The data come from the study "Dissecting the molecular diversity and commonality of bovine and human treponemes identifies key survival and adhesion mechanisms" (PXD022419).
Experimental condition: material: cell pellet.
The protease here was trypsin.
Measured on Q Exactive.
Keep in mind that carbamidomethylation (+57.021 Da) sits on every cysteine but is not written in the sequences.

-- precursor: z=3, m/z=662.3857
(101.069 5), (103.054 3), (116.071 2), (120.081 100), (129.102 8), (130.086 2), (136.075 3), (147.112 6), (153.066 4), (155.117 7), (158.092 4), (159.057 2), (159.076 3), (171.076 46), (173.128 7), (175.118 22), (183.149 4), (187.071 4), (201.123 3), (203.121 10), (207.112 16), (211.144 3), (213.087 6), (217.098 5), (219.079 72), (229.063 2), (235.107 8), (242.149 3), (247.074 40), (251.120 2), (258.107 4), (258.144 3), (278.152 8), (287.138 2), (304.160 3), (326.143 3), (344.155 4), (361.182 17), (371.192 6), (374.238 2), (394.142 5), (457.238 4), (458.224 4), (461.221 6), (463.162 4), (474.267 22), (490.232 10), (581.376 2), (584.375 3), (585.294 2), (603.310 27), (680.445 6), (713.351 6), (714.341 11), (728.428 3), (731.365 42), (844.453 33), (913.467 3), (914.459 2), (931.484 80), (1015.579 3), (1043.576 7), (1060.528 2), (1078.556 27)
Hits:
1. IRPLTVFSELTGSPIVQK | fairly high
Backbone bonds with an ion: 7 of 17 | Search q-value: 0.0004 | From protein: FAD-binding PCMH-type domain-containing protein (HMPREF9195_01261, A0AA87NS94) | Measured neutral mass: 1984.135 Da | Residues the ladder does not order: I1-T5, F7-E9, L10-T11, G12-S13, P14-I15, V16-Q17
Peak labels: {"147.112": "y1 +K", "374.238": "y3 +VQ", "584.375": "y5 +PI", "728.428": "y7 +GS", "581.376": "b5", "680.445": "b6 +V", "1043.576": "b9 +FSE", "129.102": "y1-H2O", "130.086": "y1-NH3", "258.144": "y2-NH3", "175.118": "b3-H2O^2+", "101.069": "imm Q", "120.081": "imm F"}
Likely co-fragmented peptide: DMFSLQELGER [z=2] - b2 247.074, y2 304.160, y3 361.182, b3 394.142, y4 474.267, y5 603.310, y6 731.365, y7 844.453, y8 931.484, y9 1078.556